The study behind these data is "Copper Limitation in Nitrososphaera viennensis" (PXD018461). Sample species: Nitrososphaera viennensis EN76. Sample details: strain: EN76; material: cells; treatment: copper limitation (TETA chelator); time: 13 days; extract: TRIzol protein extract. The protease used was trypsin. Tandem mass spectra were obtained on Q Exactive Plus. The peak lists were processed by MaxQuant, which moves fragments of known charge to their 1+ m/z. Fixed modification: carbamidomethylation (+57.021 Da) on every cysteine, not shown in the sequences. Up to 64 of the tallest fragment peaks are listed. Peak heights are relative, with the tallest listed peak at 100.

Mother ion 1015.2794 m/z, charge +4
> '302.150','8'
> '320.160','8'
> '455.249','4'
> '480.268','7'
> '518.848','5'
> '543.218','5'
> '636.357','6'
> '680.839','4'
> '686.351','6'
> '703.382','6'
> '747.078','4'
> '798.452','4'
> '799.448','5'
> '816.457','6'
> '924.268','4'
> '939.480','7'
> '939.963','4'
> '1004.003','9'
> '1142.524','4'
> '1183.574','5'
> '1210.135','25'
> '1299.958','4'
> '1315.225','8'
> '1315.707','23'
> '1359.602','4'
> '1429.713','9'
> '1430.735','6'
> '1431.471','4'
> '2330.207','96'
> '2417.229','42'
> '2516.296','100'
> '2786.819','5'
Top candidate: FTAVGNLIAANDNGAIVSPLLESEADEQVRDVLGVPAHR
Estimated probability: 90%
Chemical formula: C176H285N51O59 | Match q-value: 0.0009 | From protein: Translation initiation factor 6 (eIF-6, A0A060HTC3)
Labelled peaks:
m/z 480.27: y4
m/z 636.36: y6
m/z 939.48: y17^2
m/z 1004.00: y18^2
m/z 2330.21: y21
m/z 2417.23: y22
m/z 2516.30: y23
m/z 1315.23: y24^2
m/z 320.16: b3
m/z 703.38: b7
m/z 816.46: b8
m/z 1429.71: b15
m/z 302.15: b3-H2O
m/z 686.35: b7-NH3
m/z 798.45: b8-H2O
m/z 799.45: b8-NH3